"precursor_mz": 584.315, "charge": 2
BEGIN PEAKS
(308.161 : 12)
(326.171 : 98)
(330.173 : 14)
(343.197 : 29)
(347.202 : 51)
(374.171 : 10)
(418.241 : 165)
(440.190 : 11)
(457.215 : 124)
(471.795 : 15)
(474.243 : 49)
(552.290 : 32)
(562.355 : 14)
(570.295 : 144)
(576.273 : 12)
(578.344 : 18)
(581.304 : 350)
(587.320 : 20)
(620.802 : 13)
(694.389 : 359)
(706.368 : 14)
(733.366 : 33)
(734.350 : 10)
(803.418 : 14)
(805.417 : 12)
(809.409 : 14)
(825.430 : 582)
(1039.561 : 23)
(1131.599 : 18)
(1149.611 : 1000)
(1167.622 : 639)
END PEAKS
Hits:
  QK(hib)MLYAATR - 90%
Modified residues: hydroxyisobutyrylation on K2 | Chemical formula: C51H86N14O15S | Share of listed intensity explained: 69% | Source protein: Twinfilin-1 (Twf1, Q91YR1) | Protein positions: 97-105 | Organism: Mus musculus | Neutral mass: 1166.615 Da
Marked peaks: 326.171 is b2-NH3, 330.173 is y3-NH3, 343.197 is b2, 347.202 is y3, 418.241 is y4, 457.215 is b3-NH3, 474.243 is b3, 570.295 is b4-NH3, 581.304 is y5, 587.320 is b4, 694.389 is y6, 733.366 is b5-NH3, 803.418 is b6-H2O, 825.430 is y7, 1039.561 is y8, 1167.622 is p

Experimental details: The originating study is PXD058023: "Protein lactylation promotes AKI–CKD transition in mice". The biological material was derived from Mus musculus. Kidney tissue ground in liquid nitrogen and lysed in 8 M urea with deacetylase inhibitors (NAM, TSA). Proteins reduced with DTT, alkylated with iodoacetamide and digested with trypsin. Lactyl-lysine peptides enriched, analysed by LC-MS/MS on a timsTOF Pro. Proteolytic enzyme: trypsin. Mass spectrometer used: timsTOF Pro. Multiply charged fragments may be listed at their singly charged m/z, since the data were charge-deconvoluted.